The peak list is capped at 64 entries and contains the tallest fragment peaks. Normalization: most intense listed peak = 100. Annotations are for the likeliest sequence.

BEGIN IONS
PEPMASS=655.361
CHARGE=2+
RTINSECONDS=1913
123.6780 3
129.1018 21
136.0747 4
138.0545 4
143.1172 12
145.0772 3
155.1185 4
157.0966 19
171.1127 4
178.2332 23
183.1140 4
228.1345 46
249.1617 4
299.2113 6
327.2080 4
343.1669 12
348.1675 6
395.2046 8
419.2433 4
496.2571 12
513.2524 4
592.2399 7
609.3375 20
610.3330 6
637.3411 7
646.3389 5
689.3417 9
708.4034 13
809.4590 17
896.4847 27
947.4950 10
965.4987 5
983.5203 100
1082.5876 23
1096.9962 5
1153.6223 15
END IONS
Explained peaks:
mz,ion
395.20,y3
496.26,y4
609.34,y5
708.40,y6
809.46,y7
896.48,y8
983.52,y9
1082.59,y10
1153.62,y11
157.10,b2
228.13,b3
327.21,b4
965.50,y9-18
129.10,a2
299.21,a4
143.12,int VA-28
171.11,int VA
136.07,imm Y
Suggested sequence: GVAVSSTVLTYGR - 0.99
Mods: none
Chemical formula: C57H96N16O19
Calculated monoisotopic mass: 1308.7038 Da
Matched intensity: 75%
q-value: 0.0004
Precursor neutral mass: 1308.707 Da
Order taken from the database: G1-V2, Y11-R13

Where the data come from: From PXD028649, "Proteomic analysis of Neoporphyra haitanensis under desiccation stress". Sample species: Pyropia haitanensis. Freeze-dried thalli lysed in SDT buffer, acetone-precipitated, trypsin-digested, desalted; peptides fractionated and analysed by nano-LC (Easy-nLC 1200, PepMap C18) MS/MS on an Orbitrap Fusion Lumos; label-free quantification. Sample conditions: material: thalli; treatment: hydrated (control). enzyme=trypsin. MS2 spectra: HCD, acquired on Orbitrap Fusion Lumos.